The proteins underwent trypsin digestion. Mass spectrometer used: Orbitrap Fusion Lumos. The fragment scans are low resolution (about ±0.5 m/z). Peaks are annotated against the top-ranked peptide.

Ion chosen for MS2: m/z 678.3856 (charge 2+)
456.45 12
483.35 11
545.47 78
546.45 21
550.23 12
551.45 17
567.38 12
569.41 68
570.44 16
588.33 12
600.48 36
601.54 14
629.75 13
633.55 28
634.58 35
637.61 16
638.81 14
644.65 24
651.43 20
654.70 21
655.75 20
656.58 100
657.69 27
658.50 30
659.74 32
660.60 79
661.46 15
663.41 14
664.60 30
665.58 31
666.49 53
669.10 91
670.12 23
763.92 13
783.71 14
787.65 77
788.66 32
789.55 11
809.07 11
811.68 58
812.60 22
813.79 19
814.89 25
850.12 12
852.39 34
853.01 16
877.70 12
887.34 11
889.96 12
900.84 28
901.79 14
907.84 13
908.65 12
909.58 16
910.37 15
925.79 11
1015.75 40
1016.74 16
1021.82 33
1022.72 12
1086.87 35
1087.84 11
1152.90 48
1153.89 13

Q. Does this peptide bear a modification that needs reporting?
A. No, none.

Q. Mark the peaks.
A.
545.47 y5
787.65 y7
900.84 y8
1015.75 y9
1086.87 y10
600.48 y11 2+
456.45 b5
569.41 b6
811.68 b8
1021.82 b10
1152.90 b11
551.45 b6-H2O
664.60 b7-H2O
546.45 y5 M+1
570.44 b6 M+1
788.66 y7 M+1
812.60 b8 M+1
901.79 y8 M+1
1016.74 y9 M+1
1022.72 b10 M+1
1087.84 y10 M+1
1153.89 b11 M+1

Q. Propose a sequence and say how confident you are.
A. GVLADILEPIMGK
Probability correct: 99%
Not ruled out: none

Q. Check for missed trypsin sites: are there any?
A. Zero missed sites.